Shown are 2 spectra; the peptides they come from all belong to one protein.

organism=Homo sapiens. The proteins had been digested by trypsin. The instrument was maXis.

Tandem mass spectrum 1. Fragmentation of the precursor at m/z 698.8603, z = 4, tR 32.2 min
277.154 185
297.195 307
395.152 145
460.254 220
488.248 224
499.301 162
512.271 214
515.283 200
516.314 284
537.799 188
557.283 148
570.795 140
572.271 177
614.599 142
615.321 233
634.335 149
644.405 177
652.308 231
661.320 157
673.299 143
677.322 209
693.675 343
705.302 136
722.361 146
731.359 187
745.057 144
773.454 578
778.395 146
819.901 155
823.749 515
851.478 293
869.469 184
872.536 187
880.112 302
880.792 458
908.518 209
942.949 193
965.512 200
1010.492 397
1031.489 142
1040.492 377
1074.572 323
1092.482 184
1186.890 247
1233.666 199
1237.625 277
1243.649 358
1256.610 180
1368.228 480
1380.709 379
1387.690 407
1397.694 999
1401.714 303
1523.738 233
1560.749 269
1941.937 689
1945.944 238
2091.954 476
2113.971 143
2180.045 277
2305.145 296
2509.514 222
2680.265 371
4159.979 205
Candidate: GPGLYLIHGPNLYC(+57.02)YSDVEKLNAAK
Estimated probability: 99%
Fragment assignments: 460.25 a5, 488.25 b5, 516.31 y5, 537.80 y10²⁺, 644.41 y6, 693.68 y18³⁺, 731.36 y19³⁺, 773.45 y7, 778.40 b14²⁺, 851.48 b8, 872.54 y8, 880.11 y23³⁺, 942.95 y16²⁺, 1010.49 b18²⁺, 1031.49 y18-NH3²⁺, 1074.57 y10, 1237.63 y11, 1397.69 y12, 1560.75 y13, 1941.94 y17, 2305.15 y20

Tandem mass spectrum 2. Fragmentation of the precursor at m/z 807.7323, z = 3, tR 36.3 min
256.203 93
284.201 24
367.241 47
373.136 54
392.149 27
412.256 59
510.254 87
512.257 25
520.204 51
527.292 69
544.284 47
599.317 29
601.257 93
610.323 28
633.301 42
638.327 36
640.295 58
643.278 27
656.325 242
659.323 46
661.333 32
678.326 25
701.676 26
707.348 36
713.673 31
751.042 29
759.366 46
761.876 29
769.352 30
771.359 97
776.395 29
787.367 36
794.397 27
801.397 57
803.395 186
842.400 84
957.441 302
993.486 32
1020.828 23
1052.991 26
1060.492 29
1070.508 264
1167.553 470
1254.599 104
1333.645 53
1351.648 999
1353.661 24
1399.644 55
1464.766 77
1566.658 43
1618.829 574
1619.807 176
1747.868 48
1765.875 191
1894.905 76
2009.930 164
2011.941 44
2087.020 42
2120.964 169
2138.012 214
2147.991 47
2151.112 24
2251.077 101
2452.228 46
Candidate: (+57.02)-LLQDEFPGIPSPLDAAVEC(+57.02)HR
Estimated probability: 85%
Alternative assignments: something else, probability 15%
Fragment assignments: 256.20 a2, 284.20 b2, 373.14 int(QDE), 392.15 int(DEF), 412.26 b3, 510.25 b4-NH3, 520.20 int(QDEF), 527.29 b4, 601.26 y4, 638.33 b5-H2O, 656.33 b5, 771.36 y6, 801.40 y15-NH3²⁺, 803.40 b6, 842.40 y7, 1060.49 y19-H2O²⁺, 1070.51 y9, 1167.55 y10, 1254.60 y11, 1333.65 y12-H2O, 1351.65 y12, 1464.77 b13, 1618.83 y15, 1747.87 y16-H2O, 1765.88 y16, 1894.91 y17, 2009.93 y18, 2120.96 y19-NH3, 2138.01 y19, 2251.08 y20

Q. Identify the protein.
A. Hemopexin (HPX, P02790).

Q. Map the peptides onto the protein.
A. LLQDEFPGIPSPLDAAVECHR (131-151), GPGLYLIHGPNLYCYSDVEKLNAAK (422-446).

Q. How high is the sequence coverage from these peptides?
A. Covered residues: 46/462 (10%).